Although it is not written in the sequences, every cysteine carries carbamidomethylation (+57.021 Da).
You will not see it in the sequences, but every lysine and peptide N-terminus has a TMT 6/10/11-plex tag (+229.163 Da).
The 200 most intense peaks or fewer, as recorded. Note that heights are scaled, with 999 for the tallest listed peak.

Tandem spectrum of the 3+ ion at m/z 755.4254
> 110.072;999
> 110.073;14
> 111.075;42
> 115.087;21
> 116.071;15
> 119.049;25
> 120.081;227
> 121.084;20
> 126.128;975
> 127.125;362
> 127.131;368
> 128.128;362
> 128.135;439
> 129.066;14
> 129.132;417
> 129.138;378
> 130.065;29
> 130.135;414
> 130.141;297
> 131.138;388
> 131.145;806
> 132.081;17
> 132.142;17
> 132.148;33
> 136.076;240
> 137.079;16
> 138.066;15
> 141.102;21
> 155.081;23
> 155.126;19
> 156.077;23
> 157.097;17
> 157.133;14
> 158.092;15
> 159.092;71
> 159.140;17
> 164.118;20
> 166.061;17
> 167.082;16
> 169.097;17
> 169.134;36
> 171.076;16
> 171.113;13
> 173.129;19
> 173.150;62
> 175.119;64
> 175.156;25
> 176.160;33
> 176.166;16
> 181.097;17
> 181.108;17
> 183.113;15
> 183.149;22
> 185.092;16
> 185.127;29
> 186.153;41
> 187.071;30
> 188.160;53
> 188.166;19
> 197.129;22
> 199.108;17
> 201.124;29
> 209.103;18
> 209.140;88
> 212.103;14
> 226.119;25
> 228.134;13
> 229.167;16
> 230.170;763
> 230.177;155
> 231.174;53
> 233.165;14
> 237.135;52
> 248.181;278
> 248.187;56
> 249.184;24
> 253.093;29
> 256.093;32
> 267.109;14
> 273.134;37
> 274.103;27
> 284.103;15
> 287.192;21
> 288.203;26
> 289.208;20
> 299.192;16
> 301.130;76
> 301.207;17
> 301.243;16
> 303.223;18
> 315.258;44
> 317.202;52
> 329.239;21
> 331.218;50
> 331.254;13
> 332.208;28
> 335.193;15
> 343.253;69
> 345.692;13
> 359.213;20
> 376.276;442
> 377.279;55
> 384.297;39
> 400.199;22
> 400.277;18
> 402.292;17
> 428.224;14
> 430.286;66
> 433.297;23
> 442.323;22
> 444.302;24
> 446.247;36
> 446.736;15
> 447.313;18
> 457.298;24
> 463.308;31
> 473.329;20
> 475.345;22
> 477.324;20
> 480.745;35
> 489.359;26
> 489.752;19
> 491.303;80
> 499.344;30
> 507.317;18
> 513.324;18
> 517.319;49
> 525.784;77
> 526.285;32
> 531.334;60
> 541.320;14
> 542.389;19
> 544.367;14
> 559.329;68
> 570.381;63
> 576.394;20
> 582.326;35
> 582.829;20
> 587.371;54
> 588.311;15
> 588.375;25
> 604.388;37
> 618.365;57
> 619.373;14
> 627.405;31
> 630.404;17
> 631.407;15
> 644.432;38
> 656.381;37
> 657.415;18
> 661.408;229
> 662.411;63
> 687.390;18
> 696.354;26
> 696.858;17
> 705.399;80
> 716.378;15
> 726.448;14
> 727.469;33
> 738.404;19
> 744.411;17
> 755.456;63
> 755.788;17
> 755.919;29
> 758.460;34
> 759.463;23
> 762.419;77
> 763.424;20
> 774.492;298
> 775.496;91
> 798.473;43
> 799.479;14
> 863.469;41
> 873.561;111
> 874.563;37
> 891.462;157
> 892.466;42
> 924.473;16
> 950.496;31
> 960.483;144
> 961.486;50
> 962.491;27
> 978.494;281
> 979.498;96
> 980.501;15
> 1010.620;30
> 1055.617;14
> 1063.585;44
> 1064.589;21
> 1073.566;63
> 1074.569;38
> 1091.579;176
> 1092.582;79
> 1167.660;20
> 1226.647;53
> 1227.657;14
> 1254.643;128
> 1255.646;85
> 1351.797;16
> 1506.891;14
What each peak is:
* 110.072 = imm H
* 111.075 = imm H isotope
* 126.128 = reporter
* 127.125 = reporter
* 127.131 = reporter
* 128.128 = reporter
* 128.135 = reporter
* 129.132 = reporter
* 129.138 = reporter
* 130.135 = reporter
* 130.141 = reporter
* 131.138 = reporter
* 131.145 = reporter
* 132.142 = reporter isotope
* 132.148 = reporter isotope
* 136.076 = imm Y
* 137.079 = imm Y isotope
* 171.113 = int. LG
* 173.129 = int. LS-CO
* 183.113 = int. LS-H2O
* 187.071 = int. GE
* 201.124 = int. LS
* 209.140 = int. HV-CO
* 230.170 = tag ion
* 231.174 = tag ion isotope
* 237.135 = int. HV
* 256.093 = int. SGE-H2O
* 273.134 = int. YH-CO
* 274.103 = int. SGE
* 301.130 = int. YH
* 317.202 = b1+
* 376.276 = y1+
* 377.279 = y1+ isotope
* 400.199 = int. YHV
* 402.292 = a2+
* 430.286 = b2+
* 491.303 = y2+
* 517.319 = b3+
* 604.388 = y3+
* 618.365 = b4+
* 619.373 = b4+ isotope
* 661.408 = y4+
* 662.411 = y4+ isotope
* 696.354 = b11++
* 696.858 = b11++ isotope
* 705.399 = b5+
* 744.411 = b6-H2O+
* 762.419 = b6+
* 763.424 = b6+ isotope
* 774.492 = y5+
* 775.496 = y5+ isotope
* 863.469 = a7+
* 873.561 = y6+
* 874.563 = y6+ isotope
* 891.462 = b7+
* 892.466 = b7+ isotope
* 950.496 = a8+
* 960.483 = b8-H2O+
* 961.486 = b8-H2O+ isotope
* 962.491 = b8-H2O+ 2nd isotope
* 978.494 = b8+
* 979.498 = b8+ isotope
* 980.501 = b8+ 2nd isotope
* 1010.620 = y7+
* 1063.585 = a9+
* 1064.589 = a9+ isotope
* 1073.566 = b9-H2O+
* 1074.569 = b9-H2O+ isotope
* 1091.579 = b9+
* 1092.582 = b9+ isotope
* 1226.647 = a10+
* 1227.657 = a10+ isotope
* 1254.643 = b10+
* 1255.646 = b10+ isotope
Possible identities:
- SLSTSGESLYHVLGLDK	high
Mods: only the fixed ones | Bond coverage: 16 of 16 | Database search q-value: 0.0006 | Measured neutral mass: 2263.254 Da

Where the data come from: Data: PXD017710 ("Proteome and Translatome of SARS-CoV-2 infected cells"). Species sampled: Homo sapiens. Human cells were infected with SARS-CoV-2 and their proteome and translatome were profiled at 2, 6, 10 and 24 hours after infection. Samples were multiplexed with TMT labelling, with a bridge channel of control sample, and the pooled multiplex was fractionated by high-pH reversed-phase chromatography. Recorded for this sample: run type: fraction series; material: cells; fraction: 8. Peptides were produced with trypsin as the protease. Which instrument and fragmentation? Q Exactive HF and HCD.